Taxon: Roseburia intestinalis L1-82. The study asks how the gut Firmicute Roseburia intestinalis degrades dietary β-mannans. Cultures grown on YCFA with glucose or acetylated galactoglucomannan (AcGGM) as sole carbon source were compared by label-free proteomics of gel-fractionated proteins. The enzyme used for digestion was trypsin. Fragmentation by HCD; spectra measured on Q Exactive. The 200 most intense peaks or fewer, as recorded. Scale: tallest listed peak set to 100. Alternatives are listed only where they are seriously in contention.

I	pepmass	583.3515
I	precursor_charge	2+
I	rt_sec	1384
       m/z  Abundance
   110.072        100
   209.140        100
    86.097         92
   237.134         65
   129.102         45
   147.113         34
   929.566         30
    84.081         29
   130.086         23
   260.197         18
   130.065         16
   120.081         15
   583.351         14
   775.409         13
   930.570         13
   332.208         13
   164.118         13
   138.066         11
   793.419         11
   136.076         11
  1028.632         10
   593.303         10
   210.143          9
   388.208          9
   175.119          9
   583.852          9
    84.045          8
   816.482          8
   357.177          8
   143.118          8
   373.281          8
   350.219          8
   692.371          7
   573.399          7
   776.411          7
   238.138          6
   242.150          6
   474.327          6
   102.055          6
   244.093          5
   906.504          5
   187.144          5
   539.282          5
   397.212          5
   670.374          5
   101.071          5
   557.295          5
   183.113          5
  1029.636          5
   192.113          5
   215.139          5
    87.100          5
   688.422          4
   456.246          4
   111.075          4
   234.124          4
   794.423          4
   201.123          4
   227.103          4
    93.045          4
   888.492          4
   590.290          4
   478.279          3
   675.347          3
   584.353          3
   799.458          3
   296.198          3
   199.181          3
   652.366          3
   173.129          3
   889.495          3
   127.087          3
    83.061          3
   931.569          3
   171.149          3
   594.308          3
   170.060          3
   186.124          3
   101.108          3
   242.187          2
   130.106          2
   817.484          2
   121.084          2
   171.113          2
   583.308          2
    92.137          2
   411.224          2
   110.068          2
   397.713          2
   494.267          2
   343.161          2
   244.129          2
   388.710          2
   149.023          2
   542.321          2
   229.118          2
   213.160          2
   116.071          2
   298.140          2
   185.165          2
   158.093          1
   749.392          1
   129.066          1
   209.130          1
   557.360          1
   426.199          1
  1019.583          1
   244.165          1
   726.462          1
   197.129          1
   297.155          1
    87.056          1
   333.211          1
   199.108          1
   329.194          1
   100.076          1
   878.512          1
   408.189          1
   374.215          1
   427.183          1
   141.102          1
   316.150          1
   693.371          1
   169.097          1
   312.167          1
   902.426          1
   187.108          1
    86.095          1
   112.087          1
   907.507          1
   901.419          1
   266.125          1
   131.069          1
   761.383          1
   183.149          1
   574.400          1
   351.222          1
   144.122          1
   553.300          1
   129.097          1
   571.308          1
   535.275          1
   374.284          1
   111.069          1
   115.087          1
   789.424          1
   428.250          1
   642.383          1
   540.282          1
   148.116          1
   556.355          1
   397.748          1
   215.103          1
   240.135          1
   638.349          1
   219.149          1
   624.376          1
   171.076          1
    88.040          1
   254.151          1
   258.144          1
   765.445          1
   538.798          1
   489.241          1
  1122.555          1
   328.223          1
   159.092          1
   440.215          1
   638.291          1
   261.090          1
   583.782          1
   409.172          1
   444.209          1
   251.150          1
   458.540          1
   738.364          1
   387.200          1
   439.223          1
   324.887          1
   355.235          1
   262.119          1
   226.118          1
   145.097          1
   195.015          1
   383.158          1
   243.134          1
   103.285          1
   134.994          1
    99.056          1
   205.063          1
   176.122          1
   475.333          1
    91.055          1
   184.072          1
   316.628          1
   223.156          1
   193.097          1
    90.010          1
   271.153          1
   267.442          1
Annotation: 84.045 [Imm-Q-NH3], 84.081 [Imm-K-NH3], 86.097 [Imm-L/I], 87.100 [Imm-L/I M+1], 88.040 [Imm-D], 101.071 [Imm-Q], 101.108 [Imm-K], 110.072 [Imm-H], 111.075 [Imm-H M+1], 129.102 [y1-H2O], 130.086 [y1-NH3], 130.106 [y1-H2O M+1], 147.113 [y1], 148.116 [y1 M+1], 173.129 [int(VT-CO)], 183.113 [int(VT-H2O)], 185.165 [int(VI-CO)], 187.108 [int(DV-CO)], 187.144 [int(TL-CO)], 197.129 [int(TL-H2O)], 201.123 [int(VT)], 209.140 [a2], 210.143 [a2 M+1], 213.160 [int(VI)], 215.103 [int(DV)], 215.139 [int(TL)], 237.134 [b2], 238.138 [b2 M+1], 242.150 [int(IQ)], 242.187 [y2-H2O], 244.093 [int(QD)], 260.197 [y2], 297.155 [b5++], 298.140 [int(DVT-H2O)], 316.150 [int(DVT)], 328.223 [int(TLL)], 332.208 [b3-H2O], 333.211 [b3-H2O M+1], 343.161 [int(QDV)], 350.219 [b3], 351.222 [b3 M+1], 357.177 [int(IQD)], 373.281 [y3], 374.284 [y3 M+1], 388.208 [b7-H2O++], 388.710 [b7-H2O++ M+1], 397.212 [b7++], 397.713 [b7++ M+1], 444.209 [int(QDVT)], 456.246 [int(VIQD)], 474.327 [y4], 475.333 [y4 M+1], 478.279 [b4], 573.399 [y5], 574.400 [y5 M+1], 583.351 [precursor++], 583.852 [precursor++ M+1], 584.353 [precursor++ M+2], 593.303 [b5], 594.308 [b5 M+1], 675.347 [b6-NH3], 688.422 [y6], 692.371 [b6], 693.371 [b6 M+1], 775.409 [b7-H2O], 776.411 [b7-H2O M+1], 793.419 [b7], 794.423 [b7 M+1], 799.458 [y7-NH3], 816.482 [y7], 817.484 [y7 M+1], 878.512 [a8], 888.492 [b8-H2O], 889.495 [b8-H2O M+1], 906.504 [b8], 907.507 [b8 M+1], 929.566 [y8], 930.570 [y8 M+1], 931.569 [y8 M+2], 1019.583 [b9], 1028.632 [y9], 1029.636 [y9 M+1]
Assignment: HVIQDVTLLK, near certain
Chemical formula: C53H92N14O15; Theoretical neutral mass: 1164.6867 Da; Error: +1.5 ppm; Share of listed intensity explained: 78%; Bond coverage: 9 of 9; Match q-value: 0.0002; Protein match: Acetylglutamate kinase (argB, C7GEI0); Protein positions: 48-57; Species: Roseburia intestinalis; Stretches of unproven order: none